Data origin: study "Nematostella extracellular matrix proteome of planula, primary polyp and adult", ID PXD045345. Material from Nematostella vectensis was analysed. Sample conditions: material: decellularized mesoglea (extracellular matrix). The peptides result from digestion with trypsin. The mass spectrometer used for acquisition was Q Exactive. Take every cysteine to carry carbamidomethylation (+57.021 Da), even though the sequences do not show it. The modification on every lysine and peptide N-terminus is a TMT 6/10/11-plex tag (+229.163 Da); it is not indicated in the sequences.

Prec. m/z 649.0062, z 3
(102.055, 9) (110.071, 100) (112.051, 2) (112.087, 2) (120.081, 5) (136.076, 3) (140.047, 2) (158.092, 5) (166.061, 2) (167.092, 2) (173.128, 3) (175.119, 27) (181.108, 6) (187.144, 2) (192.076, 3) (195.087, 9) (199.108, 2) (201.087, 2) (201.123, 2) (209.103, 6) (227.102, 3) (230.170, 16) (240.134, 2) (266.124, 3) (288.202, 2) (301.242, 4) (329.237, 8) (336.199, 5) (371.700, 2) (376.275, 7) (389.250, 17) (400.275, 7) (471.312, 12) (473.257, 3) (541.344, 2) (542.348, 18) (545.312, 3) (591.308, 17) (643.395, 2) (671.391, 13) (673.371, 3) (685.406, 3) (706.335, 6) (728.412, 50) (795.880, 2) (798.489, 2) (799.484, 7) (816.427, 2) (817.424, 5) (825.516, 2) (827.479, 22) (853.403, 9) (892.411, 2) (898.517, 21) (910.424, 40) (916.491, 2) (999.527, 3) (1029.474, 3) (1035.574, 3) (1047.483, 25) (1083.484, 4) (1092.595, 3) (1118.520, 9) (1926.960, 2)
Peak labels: y(1) = 175.119 | y(2) = 288.202 | y(3) = 389.250 | y(5) = 591.308 | y(6) = 706.335 | y(7) = 853.403 | y(8) = 910.424 | y(9) = 1047.483 | y(10) = 1118.520 | b(1) = 329.237 | b(2) = 400.275 | b(3) = 471.312 | b(4) = 542.348 | b(5) = 671.391 | b(6) = 728.412 | b(7) = 827.479 | b(8) = 898.517 | b(9) = 1035.574 | b(10) = 1092.595 | y(1)-NH3 = 158.092 | y(8)-H2O = 892.411 | y(9)-H2O = 1029.474 | a(1) = 301.242 | a(5) = 643.395 | a(7) = 799.484 | internal HG-CO = 167.092 | internal AH-CO = 181.108 | internal HG = 195.087 | internal AE = 201.087 | internal AH = 209.103 | internal AHG = 266.124 | E immonium = 102.055 | H immonium = 110.071 | R-NH3 immonium = 112.087 | F immonium = 120.081 | cleaved tag = 230.170
Best hit: VAAAEGVAHGFDSDTIR
Certainty: 99%
Mods: only the fixed ones
Elemental formula: C81[13C]4H134N23[15N]O28
Monoisotopic mass: 1943.9904 Da
Backbone bonds with an ion: 15 of 16
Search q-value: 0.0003
Organism: Nematostella vectensis
Order not fixed by the main ion series: S13-D14